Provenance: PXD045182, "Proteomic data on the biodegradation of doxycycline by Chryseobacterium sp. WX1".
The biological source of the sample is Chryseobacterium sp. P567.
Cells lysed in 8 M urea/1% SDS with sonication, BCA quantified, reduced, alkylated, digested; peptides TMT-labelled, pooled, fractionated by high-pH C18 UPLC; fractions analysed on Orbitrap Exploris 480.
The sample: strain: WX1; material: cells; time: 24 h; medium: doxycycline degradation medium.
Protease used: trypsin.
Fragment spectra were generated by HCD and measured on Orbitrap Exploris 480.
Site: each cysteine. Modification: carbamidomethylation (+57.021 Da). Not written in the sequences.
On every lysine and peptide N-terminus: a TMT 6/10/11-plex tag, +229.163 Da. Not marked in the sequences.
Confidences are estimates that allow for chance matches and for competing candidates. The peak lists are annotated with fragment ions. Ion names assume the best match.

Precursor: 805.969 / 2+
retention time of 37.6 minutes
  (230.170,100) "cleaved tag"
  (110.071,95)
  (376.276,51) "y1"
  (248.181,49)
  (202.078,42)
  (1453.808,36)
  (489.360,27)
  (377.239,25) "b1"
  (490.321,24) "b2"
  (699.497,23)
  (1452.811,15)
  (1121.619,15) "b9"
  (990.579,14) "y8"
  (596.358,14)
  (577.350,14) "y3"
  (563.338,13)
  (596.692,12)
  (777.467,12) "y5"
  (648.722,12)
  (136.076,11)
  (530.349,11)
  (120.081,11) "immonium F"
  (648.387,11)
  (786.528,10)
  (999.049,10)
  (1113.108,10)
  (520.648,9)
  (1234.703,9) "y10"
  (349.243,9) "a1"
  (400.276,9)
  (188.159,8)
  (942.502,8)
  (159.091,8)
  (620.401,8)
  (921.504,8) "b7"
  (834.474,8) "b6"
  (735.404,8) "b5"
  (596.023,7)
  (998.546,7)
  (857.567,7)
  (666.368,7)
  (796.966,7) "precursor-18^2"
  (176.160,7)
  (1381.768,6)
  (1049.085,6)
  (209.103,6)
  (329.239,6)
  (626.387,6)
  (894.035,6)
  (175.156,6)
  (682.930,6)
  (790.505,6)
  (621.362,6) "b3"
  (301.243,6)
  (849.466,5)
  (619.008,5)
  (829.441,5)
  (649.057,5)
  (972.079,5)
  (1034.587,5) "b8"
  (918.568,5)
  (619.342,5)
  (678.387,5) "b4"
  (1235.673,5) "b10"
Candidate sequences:
#1 FLMGGVSISNK	0.99
PTMs: only the fixed ones | Molecular formula: C67[13C]8H125N15[15N]2O19S | Theoretical neutral mass: 1609.9267 Da | Intensity explained: 36% | Backbone bonds with an ion: 10 of 10 | Neutral mass: 1609.923 Da | Stretches of unproven order: none